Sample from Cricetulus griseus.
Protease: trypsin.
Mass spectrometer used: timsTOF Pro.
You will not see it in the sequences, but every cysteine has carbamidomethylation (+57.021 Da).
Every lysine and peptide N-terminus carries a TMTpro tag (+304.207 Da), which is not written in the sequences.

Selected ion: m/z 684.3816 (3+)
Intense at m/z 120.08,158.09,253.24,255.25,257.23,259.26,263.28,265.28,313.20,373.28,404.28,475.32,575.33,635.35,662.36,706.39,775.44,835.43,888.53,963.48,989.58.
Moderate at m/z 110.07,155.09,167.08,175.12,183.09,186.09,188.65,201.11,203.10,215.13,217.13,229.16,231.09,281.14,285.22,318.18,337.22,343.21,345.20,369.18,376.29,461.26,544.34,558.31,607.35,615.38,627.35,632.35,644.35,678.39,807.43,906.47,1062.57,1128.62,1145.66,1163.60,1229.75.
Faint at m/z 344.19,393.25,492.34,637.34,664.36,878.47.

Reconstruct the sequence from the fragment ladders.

Converting the precursor at m/z 684.3816 (3+) to neutral mass gives 2050.123 Da.

y series, C-terminal end first, starting from the mass of water plus a proton (19.018):
y1 175.12: +156.10 = R
y? 575.33: +400.21 = a gap that this step does not resolve
y? 662.36: +87.03 = S
y? 775.44: +113.08 = L/I
y? 888.53: +113.09 = L/I
y? 989.58: +101.05 = T
y? 1145.66: +156.08 = a gap that fits G + V (order open)
Final y -> MH+: 905.47 = a gap that this step does not resolve

Beginning at a proton (1.007), read the b ions from the N-terminus:
b1 404.28: +403.27 = V with the terminal +304.21
b2 475.32: +71.04 = A
b3 635.35: +160.03 = C(+57.02)
b4 706.39: +71.04 = A
b5 835.43: +129.04 = E
b6 906.47: +71.04 = A
b7 963.48: +57.01 = G
b9 1163.60: +200.12 = a gap that fits L/I + S, or T + V (order open)

The complement of y 989.58 lies 99.08 from b 963.48: V

Sequence with mass gaps: VACAEAGVTLLS[400.21 Da]R. Each L may be isoleucine.

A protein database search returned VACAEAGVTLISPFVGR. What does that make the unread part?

400.21 = PFVG (calculated 400.211)
Total: 2050.121 Da calculated, 2050.123 Da from the precursor.

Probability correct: 0.99
Fragment assignments:
y1	175.12
y5	575.33
y6	662.36
y7	775.44
y8	888.53
y9	989.58
y11	1145.66
b1	404.28
b2	475.32
b3	635.35
b4	706.39
b5	835.43
b6	906.47
b7	963.48
b9	1163.60
y1-NH3	158.09
y3-H2O	313.20
y4-NH3	461.26
y6-H2O	644.35
a1	376.29
a3	607.35
a4	678.39
a5	807.43
a6	878.47
int. PFV	344.19
immonium F	120.08